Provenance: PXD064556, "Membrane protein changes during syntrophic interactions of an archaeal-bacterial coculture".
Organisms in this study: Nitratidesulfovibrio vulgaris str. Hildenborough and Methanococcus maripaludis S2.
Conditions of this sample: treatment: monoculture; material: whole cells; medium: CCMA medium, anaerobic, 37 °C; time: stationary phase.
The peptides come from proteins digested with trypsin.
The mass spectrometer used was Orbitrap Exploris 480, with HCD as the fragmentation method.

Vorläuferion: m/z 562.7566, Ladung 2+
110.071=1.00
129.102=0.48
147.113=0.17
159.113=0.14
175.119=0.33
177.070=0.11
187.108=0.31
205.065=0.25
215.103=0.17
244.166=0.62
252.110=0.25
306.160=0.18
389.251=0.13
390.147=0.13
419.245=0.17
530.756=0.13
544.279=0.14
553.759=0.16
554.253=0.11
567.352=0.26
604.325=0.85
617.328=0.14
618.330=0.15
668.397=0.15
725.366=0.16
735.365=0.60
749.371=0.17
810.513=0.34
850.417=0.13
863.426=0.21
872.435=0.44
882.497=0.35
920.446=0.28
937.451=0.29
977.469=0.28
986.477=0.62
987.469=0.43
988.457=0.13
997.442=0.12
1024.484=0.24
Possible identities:
#1 M[Oxidation]GGQMGQIMR (prob. 99%)
PTMs: oxidation on M1; Explained intensity: 31%; Cleavages seen: 8 of 9; Protein match: Signal recognition particle 54 kDa protein (srp54, Q6LX03); Taxon: Methanococcus maripaludis; Neutral mass: 1123.499 Da; Order taken from the database: G6-Q7
Peak identities:
110.071=1.00 unknown
129.102=0.48 unknown
147.113=0.17 unknown
159.113=0.14 unknown
175.119=0.33 y1
177.070=0.11 a2
187.108=0.31 unknown
205.065=0.25 b2
215.103=0.17 unknown
244.166=0.62 unknown
252.110=0.25 unknown
306.160=0.18 y2
389.251=0.13 unknown
390.147=0.13 b4
419.245=0.17 y3
530.756=0.13 p-CH4SO(2+)
544.279=0.14 unknown
553.759=0.16 unknown
554.253=0.11 unknown
567.352=0.26 unknown
604.325=0.85 y5
617.328=0.14 unknown
618.330=0.15 unknown
668.397=0.15 unknown
725.366=0.16 unknown
735.365=0.60 y6
749.371=0.17 unknown
810.513=0.34 unknown
850.417=0.13 unknown
863.426=0.21 y7
872.435=0.44 unknown
882.497=0.35 unknown
920.446=0.28 y8
937.451=0.29 unknown
977.469=0.28 y9
986.477=0.62 unknown
987.469=0.43 unknown
988.457=0.13 unknown
997.442=0.12 unknown
1024.484=0.24 unknown